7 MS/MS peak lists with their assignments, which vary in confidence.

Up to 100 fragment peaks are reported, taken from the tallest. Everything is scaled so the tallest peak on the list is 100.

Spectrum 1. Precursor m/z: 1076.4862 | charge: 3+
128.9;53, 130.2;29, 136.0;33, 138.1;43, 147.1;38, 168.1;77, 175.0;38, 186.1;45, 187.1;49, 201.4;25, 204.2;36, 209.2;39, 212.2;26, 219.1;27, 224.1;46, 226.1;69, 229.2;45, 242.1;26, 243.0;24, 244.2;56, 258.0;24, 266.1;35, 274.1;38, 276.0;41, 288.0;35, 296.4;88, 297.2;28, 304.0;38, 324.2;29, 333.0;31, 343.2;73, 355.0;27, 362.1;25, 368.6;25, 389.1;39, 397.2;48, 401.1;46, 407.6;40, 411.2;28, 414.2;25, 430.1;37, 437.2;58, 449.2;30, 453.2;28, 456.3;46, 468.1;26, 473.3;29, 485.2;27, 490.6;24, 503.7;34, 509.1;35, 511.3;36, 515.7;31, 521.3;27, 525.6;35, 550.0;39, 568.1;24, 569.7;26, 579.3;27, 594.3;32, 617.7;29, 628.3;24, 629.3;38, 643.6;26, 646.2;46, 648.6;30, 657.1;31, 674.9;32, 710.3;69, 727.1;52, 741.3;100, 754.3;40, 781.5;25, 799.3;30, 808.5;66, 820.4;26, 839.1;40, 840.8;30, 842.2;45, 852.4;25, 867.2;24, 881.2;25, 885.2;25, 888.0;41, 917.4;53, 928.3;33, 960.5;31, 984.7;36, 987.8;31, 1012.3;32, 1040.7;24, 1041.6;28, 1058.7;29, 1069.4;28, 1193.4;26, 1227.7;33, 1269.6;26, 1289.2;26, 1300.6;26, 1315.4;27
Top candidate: unidentified

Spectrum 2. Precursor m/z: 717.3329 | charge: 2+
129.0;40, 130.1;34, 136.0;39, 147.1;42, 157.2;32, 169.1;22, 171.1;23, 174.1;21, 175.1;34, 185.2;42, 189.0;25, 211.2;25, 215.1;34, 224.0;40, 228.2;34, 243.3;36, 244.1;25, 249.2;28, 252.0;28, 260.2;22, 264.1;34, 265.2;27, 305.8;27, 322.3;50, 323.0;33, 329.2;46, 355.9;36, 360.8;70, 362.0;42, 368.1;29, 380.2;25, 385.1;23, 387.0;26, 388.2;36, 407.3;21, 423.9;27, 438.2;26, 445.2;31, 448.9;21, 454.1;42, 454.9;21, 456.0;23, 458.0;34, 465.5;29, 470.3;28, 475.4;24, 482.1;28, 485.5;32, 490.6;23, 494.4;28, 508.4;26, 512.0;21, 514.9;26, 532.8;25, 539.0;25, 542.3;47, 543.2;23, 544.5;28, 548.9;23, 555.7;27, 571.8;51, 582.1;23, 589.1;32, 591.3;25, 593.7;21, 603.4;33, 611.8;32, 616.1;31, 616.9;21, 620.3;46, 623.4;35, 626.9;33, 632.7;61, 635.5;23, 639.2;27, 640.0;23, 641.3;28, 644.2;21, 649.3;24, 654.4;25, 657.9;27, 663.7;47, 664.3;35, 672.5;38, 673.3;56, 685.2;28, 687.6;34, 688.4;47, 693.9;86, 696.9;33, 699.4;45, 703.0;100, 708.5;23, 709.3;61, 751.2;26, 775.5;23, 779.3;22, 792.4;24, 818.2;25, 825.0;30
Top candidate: unknown

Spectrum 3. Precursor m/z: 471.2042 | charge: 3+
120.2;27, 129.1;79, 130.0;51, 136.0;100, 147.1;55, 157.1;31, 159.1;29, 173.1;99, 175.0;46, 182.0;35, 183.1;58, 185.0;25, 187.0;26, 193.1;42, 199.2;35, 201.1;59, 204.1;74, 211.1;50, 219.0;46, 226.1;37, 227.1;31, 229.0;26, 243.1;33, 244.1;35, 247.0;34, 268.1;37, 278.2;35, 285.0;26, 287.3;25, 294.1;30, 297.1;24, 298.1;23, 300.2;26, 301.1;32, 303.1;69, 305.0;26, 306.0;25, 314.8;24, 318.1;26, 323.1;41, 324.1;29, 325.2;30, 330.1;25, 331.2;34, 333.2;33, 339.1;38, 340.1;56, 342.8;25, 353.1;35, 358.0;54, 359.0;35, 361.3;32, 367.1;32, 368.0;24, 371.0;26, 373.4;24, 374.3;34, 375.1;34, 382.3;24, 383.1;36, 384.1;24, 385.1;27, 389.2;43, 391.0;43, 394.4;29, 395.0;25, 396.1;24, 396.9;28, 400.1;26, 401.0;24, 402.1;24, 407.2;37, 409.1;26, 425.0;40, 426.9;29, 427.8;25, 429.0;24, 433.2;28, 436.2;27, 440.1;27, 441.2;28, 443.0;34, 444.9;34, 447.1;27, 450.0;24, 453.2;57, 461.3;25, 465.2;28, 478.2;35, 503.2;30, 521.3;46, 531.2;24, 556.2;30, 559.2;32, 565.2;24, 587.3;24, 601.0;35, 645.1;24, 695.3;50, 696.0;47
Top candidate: unknown

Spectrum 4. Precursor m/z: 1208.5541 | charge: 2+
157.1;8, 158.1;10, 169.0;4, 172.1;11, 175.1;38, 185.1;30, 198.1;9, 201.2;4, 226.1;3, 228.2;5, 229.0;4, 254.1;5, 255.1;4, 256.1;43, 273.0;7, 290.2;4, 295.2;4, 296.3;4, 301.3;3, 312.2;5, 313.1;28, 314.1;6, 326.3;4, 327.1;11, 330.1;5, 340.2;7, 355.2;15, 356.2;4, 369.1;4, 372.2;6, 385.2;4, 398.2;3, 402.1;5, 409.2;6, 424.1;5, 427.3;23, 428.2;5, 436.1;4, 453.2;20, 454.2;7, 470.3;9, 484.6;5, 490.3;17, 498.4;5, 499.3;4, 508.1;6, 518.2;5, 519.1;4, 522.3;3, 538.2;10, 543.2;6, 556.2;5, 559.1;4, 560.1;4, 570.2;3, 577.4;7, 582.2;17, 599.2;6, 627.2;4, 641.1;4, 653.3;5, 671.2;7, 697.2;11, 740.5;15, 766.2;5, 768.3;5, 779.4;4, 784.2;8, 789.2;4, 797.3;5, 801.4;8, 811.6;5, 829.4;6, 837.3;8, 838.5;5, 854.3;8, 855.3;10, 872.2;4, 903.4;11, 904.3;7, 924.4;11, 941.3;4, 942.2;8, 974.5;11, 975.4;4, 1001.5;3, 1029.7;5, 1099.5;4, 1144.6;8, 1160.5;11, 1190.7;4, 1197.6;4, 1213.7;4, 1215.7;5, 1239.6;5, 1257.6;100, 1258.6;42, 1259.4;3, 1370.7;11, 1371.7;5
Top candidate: none found

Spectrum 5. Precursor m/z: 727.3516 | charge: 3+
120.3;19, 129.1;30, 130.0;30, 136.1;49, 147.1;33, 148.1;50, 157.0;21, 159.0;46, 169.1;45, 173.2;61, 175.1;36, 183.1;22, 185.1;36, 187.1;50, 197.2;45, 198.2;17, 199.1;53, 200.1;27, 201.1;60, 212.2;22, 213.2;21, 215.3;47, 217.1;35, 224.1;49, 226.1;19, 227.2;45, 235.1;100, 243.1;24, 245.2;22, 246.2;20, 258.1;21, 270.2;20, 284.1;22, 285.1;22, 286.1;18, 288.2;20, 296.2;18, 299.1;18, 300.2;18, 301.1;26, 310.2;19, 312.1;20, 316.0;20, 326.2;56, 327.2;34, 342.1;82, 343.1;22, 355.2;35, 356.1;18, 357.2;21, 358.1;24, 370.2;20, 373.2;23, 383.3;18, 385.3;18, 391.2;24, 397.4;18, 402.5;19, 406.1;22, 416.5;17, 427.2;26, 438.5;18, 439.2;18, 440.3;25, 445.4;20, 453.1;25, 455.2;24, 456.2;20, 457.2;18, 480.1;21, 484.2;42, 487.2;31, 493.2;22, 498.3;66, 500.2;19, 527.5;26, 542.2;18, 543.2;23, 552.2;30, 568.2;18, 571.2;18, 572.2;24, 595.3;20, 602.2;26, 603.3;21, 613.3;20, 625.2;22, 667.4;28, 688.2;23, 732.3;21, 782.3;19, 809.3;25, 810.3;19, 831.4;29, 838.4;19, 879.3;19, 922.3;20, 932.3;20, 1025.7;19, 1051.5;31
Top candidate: unidentified

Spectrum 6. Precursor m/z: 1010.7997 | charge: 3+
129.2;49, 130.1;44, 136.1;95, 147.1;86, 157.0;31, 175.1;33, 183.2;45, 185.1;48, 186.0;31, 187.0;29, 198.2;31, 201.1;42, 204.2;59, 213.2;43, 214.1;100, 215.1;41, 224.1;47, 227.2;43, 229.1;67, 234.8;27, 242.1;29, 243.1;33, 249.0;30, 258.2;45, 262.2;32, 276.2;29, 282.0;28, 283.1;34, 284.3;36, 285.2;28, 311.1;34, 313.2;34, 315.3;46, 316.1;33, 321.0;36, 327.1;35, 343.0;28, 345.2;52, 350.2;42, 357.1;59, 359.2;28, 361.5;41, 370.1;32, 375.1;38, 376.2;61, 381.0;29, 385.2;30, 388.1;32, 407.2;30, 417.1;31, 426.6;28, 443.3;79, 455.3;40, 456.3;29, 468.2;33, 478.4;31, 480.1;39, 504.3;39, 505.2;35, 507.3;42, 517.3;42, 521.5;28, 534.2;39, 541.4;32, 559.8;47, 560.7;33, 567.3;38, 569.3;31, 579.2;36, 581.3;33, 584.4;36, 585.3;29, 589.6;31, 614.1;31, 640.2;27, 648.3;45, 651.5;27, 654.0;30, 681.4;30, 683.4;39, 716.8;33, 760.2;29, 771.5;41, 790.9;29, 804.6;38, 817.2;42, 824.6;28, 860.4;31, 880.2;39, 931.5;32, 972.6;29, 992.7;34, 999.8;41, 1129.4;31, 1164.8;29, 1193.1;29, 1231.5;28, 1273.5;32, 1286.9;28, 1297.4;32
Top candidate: no confident match

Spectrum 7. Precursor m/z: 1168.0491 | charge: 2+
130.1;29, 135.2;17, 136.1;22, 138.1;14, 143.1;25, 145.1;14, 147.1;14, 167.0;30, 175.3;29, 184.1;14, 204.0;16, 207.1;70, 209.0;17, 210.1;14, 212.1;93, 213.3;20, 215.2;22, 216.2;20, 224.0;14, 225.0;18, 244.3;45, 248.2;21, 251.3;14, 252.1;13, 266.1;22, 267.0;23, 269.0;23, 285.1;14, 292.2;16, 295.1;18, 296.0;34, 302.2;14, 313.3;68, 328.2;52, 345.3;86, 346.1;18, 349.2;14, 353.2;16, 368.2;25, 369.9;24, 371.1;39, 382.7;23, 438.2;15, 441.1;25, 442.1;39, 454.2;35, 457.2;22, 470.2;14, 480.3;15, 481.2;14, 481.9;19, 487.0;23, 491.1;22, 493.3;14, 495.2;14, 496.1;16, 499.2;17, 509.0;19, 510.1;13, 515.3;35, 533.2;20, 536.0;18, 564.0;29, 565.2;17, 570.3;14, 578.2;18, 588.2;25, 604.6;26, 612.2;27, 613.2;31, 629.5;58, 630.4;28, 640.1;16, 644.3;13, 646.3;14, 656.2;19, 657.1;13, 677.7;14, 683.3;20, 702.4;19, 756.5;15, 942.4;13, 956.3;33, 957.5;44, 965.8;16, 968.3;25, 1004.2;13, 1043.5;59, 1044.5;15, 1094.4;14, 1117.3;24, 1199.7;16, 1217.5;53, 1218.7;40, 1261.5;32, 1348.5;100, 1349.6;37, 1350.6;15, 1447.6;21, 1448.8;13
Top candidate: unknown

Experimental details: Species: Mus musculus. Spectrometer: Orbitrap Fusion Lumos. Fragment tolerance: 0.5 m/z.